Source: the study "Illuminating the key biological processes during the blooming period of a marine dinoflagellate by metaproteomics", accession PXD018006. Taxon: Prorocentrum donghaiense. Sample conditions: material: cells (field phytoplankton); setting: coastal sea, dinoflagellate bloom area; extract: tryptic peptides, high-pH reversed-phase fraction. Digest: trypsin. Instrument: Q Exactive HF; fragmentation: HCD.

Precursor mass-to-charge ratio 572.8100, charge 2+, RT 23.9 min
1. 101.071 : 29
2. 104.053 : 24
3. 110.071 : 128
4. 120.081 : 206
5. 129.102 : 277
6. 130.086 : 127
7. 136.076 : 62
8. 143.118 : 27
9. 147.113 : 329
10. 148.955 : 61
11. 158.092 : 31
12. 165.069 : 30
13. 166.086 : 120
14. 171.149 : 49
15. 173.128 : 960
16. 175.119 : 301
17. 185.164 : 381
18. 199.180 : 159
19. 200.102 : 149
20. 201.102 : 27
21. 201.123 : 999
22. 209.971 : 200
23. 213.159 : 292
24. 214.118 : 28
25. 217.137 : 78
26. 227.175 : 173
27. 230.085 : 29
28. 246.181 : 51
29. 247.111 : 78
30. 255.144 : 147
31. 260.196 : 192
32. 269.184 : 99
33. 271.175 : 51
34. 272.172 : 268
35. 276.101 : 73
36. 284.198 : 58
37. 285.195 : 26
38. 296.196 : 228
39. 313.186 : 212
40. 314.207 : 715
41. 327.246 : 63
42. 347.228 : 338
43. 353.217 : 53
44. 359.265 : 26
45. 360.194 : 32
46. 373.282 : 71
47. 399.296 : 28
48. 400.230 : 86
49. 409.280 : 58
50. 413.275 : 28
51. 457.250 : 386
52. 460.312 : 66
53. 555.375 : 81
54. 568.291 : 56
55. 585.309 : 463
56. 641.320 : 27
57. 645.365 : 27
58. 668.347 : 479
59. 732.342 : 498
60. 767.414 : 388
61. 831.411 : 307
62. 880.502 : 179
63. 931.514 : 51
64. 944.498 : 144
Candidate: SLLVM[+15.9949]QGGAPR, confident
Mods: oxidation on M5
Elemental formula: C48H85N15O15S
Theoretical neutral mass: 1143.6070 Da
Precursor error: -1.4 ppm
Explained intensity: 69%
Bond coverage: 8 of 10
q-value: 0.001
Protein: EF-hand domain-containing protein (PCOR1329_LOCUS76909, A0ABN9XMU2)
Protein positions: 133-143
Measured neutral mass: 1143.605 Da
Residues whose order the peaks leave open: S1-L2, G8-A9
Annotation: 101.071 (imm. Q), 104.053 (imm. M), 158.092 (y1-NH3), 173.128 (a2), 175.119 (y1), 185.164 (int(LV-CO)), 199.180 (int(LL-CO)), 201.123 (b2), 213.159 (int(LV)), 227.175 (int(LL)), 247.111 (int(VM[+15.9949])), 255.144 (y2-NH3), 272.172 (y2), 276.101 (int(M[+15.9949]Q)), 296.196 (b3-H2O), 314.207 (b3), 360.194 (int(LVM[+15.9949])), 400.230 (y4), 413.275 (b4), 457.250 (y5), 585.309 (y6), 668.347 (y7-CH4SO), 732.342 (y7), 767.414 (y8-CH4SO), 831.411 (y8), 880.502 (y9-CH4SO), 944.498 (y9)